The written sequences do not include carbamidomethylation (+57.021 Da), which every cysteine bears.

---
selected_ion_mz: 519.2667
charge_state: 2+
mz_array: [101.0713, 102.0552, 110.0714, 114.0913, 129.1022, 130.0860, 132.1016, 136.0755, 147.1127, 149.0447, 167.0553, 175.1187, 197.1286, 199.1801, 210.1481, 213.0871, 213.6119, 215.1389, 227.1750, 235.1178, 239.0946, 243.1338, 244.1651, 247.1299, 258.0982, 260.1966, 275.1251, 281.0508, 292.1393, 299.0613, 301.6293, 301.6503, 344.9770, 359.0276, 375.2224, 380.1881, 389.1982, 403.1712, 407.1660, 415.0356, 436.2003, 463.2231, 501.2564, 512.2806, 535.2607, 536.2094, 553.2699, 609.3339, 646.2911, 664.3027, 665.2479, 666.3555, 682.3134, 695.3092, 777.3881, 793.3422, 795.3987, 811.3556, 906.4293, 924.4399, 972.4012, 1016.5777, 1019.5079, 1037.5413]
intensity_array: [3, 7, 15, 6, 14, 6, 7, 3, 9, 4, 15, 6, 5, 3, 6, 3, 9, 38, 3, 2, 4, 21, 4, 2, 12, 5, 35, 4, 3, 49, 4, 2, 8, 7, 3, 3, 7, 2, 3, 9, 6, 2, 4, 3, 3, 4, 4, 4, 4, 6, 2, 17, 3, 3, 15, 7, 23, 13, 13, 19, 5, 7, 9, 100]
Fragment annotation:
mz,ion
132.10,y1 +L
260.20,y2 +K
375.22,y3 +D
512.28,y4 +H
609.33,y5 +P
666.36,y6 +G
795.40,y7 +E
924.44,y8 +E
243.13,b2 +LE
906.43,b8
114.09,y1-H2O
777.39,y7-H2O
389.20,y7-H2O²⁺
215.14,a2
292.14,internal-GPH
407.17,internal-GPHD
102.06,immonium E
110.07,immonium H
Ranking:
1. LEEGPHDKL, 0.99
Elemental formula: C45H72N12O16; Calculated monoisotopic mass: 1036.5189 Da; Error: -0.1 ppm; Intensity explained: 33%; Bond coverage: 8 of 8; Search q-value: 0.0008; Neutral mass: 1036.519 Da; Peptide ends: one end was not made by the enzyme

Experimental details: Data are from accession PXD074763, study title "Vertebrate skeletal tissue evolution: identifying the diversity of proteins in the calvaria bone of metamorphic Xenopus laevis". organism=Xenopus laevis. Sample conditions: material: calvaria bone (frontoparietal); time: stage NF60 (metamorphic tadpole). Protease used: trypsin. Mass spectrometer: Q Exactive HF-X. Fragment peaks have been charge-reduced to 1+ wherever their charge could be determined.